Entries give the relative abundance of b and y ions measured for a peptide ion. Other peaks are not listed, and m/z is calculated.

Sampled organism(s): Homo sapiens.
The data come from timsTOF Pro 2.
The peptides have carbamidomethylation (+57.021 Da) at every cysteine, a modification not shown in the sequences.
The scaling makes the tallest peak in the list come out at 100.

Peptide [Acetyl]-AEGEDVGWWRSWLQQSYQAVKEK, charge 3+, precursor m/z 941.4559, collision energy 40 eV
300.119 42 = b3
503.319 34 = y4
540.788 36 = y9++
544.189 12 = b5
574.356 58 = y5
643.257 27 = b6
875.965 31 = y14++
952.510 42 = y8
969.005 100 = y15++
979.445 61 = b16++
1080.568 51 = y9
1090.555 45 = y17++
1140.090 34 = y18++
1160.525 25 = b19++
1197.603 51 = y19++
1321.711 43 = y11
1338.628 43 = b22++

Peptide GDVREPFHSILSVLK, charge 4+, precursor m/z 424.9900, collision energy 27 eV
359.265 61 = y3
446.297 50 = y4
513.244 77 = b9++
626.328 100 = b11++
635.364 60 = y11++
801.389 64 = b7

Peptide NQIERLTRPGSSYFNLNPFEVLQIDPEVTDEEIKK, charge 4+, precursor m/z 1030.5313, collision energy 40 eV
388.292 70 = y3
594.311 100 = y10++
646.377 52 = y5
651.825 64 = y11++
996.008 70 = b17++
1232.124 71 = b21++
1302.642 68 = y11
1352.696 52 = b23++
1415.726 36 = y12
1466.751 44 = b25++

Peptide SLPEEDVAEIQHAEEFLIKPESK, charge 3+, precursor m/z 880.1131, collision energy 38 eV
201.123 52 = b2
460.240 42 = y4
556.261 27 = b5
588.335 17 = y5
645.851 30 = y11++
671.288 26 = b6
674.823 49 = b12++
701.419 42 = y6
714.380 52 = y12++
770.357 34 = b7
778.409 48 = y13++
814.503 10 = y7
834.951 54 = y14++
841.394 9 = b8
899.473 62 = y15++
934.991 70 = y16++
961.572 39 = y8
969.460 27 = b17++
970.436 24 = b9
984.525 32 = y17++
1026.002 37 = b18++
1042.039 33 = y18++
1090.614 14 = y9
1106.560 41 = y19++
1171.082 55 = y20++
1203.097 36 = b21++
1219.608 100 = y21++
1219.657 13 = y10
1290.694 15 = y11
1427.753 24 = y12

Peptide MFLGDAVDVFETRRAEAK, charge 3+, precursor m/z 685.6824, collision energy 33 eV
279.116 4 = b2
392.200 16 = b3
554.299 17 = y9++
574.331 10 = y5
603.833 18 = y10++
661.347 12 = y11++
710.881 16 = y12++
741.358 15 = b13++
746.399 46 = y13++
803.913 14 = y14++
832.424 100 = y15++
888.966 95 = y16++
919.449 10 = b16++
954.967 4 = b17++
962.500 23 = y17++
1107.591 7 = y9
1321.686 7 = y11

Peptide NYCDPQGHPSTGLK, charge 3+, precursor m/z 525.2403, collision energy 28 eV
278.114 56 = b2
301.679 100 = y6++
511.275 56 = y10++
568.788 41 = y11++
602.351 94 = y6
650.224 29 = b5
730.335 70 = y13++
739.410 41 = y7
796.431 54 = y8
1021.543 64 = y10

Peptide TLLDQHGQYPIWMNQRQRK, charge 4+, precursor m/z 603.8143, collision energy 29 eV
215.139 98 = b2
328.223 38 = b3
480.761 88 = y7++
528.759 86 = b9++
571.309 33 = b5
573.801 70 = y8++
678.870 100 = y10++
760.401 57 = y11++
792.387 99 = b13++
824.430 82 = y12++
849.409 62 = b14++
852.941 58 = y13++
893.448 60 = b8
1056.511 62 = b9

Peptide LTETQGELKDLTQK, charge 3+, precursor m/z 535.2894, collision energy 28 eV
275.171 25 = y2
376.219 34 = y3
445.229 11 = b4
489.303 15 = y4
516.290 24 = y9++
558.283 26 = b10++
573.288 29 = b5
580.320 31 = y10++
604.330 29 = y5
630.843 25 = y11++
665.348 16 = b12++
695.365 100 = y12++
729.378 23 = b13++
732.425 23 = y6
745.888 76 = y13++
759.352 18 = b7
845.509 2 = y7
974.552 12 = y8
1031.573 14 = y9
1115.558 13 = b10
1159.632 34 = y10